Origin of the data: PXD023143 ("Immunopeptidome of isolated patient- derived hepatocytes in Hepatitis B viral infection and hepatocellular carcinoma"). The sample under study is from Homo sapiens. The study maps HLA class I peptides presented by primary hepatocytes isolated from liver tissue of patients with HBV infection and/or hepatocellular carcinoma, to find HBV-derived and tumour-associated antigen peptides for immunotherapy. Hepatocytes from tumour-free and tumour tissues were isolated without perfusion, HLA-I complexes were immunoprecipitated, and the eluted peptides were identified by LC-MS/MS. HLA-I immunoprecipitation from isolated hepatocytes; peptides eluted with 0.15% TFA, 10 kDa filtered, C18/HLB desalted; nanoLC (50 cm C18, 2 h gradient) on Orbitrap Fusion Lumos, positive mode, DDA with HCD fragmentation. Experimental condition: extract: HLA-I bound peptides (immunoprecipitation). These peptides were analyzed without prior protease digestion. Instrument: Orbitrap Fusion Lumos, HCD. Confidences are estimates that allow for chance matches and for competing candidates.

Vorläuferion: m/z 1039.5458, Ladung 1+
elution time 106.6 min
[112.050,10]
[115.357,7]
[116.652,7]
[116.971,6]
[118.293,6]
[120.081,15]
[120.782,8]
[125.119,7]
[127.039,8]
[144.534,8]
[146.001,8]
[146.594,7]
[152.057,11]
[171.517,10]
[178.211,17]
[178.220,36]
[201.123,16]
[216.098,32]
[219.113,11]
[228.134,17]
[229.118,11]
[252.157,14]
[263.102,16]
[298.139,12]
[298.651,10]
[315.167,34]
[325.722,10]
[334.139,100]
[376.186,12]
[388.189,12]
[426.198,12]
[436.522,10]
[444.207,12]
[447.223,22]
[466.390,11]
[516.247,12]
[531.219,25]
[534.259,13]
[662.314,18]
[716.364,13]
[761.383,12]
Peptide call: AFDLSQVLF (firm, 99%)
Formula: C50H74N10O14 | Monoisotopic mass: 1038.5386 Da | Mass error: -0.1 ppm | Bonds covered: 6 of 8 | From protein: Lon protease homolog 2, peroxisomal (LONP2, Q86WA8) | Species: Homo sapiens
Fragment ions: {"334.139": "b3+", "315.167": "int(SQV)", "447.223": "b4+", "662.314": "b6+", "120.081": "F immonium", "534.259": "b5+", "761.383": "b7+", "376.186": "int(FDL)", "516.247": "b5-H2O+", "444.207": "int(DLSQ)", "219.113": "b2+"}